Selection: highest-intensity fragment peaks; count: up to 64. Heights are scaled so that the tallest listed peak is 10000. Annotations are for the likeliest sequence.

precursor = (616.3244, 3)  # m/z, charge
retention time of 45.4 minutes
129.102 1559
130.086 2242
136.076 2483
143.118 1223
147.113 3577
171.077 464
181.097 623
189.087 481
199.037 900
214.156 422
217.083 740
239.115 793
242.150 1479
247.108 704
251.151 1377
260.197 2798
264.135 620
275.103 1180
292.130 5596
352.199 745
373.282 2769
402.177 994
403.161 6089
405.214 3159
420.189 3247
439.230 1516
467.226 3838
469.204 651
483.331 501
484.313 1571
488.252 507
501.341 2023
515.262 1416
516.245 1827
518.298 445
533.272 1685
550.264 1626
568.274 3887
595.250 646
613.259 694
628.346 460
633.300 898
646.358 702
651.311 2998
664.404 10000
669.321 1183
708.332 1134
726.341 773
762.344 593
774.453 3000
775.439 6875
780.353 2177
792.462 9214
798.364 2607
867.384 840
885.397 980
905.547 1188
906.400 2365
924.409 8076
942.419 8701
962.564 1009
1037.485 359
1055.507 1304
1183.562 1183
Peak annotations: 129.102 (y1-H2O) | 130.086 (y1-NH3) | 136.076 (imm. Y) | 147.113 (y1) | 189.087 (a2) | 214.156 (int(LQ-CO)) | 217.083 (b2) | 239.115 (int(HT)) | 242.150 (int(LQ)) | 251.151 (int(IH)) | 260.197 (y2) | 264.135 (int(QY-CO)) | 292.130 (int(QY)) | 352.199 (int(IHT)) | 373.282 (y3) | 405.214 (int(LQY)) | 420.189 (int(QYQ)) | 439.230 (a4) | 467.226 (b4) | 469.204 (int(HTTE)) | 483.331 (y4-H2O) | 484.313 (y4-NH3) | 501.341 (y4) | 518.298 (int(YQII)) | 533.272 (int(LQYQ)) | 550.264 (b5-H2O) | 568.274 (b5) | 651.311 (b6-H2O) | 664.404 (y5) | 669.321 (b6) | 775.439 (y6-NH3) | 780.353 (b7-H2O) | 792.462 (y6) | 798.364 (b7) | 867.384 (b8-H2O) | 885.397 (b8) | 905.547 (y7) | 924.409 (b9-H2O) | 942.419 (b9) | 962.564 (y8) | 1037.485 (b10-H2O) | 1055.507 (b10) | 1183.562 (b11)
Peptide call: TDIHTTESGLQYQIIK, 0.99
PTMs: none
Elemental formula: C81H131N21O28
Matched intensity: 80%
Backbone bonds with an ion: 13 of 15
Residues whose order the peaks leave open: T1-D2, I3-H4

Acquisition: The sample: organism: Treponema phagedenis; material: cell pellet. Digestion of the proteins employed trypsin. The mass spectrometer was Q Exactive.